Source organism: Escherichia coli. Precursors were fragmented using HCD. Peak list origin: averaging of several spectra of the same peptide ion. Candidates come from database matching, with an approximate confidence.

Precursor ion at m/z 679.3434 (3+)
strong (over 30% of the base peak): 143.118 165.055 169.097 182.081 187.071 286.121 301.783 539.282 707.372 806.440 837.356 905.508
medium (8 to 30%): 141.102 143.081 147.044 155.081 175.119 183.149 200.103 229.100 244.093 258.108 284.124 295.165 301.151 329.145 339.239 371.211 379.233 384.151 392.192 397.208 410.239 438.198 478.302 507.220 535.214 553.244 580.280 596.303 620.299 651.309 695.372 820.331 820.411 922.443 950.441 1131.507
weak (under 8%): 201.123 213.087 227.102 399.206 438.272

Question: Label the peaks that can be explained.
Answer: 182.081: y1 +Y; 295.165: y2 +L; 580.280: y5 +PMG; 1131.507: y11; 143.081: b2 +AA; 200.103: b3 +G; 329.145: b4 +E; 539.282: b6 +PL; 707.372: b8 +PA; 806.440: b9 +V; 905.508: b10 +V; 301.151: a4; 258.108: int(AGE); 284.124: int(GEP); 286.121: int(PMG); 379.233: int(PLPA); 384.151: int(GPDN); 397.208: int(GEPL); 399.206: int(PMGL); 438.198: int(PAGPD); 478.302: int(PLPAV)

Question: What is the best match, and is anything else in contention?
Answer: AAGEPLPAVVPAGPDNPMGLY
How sure: high
Could also be: none close

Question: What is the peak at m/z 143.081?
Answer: m/z 143.081 is labelled b2, which refers to the first 2 residues (AA), charge 1+.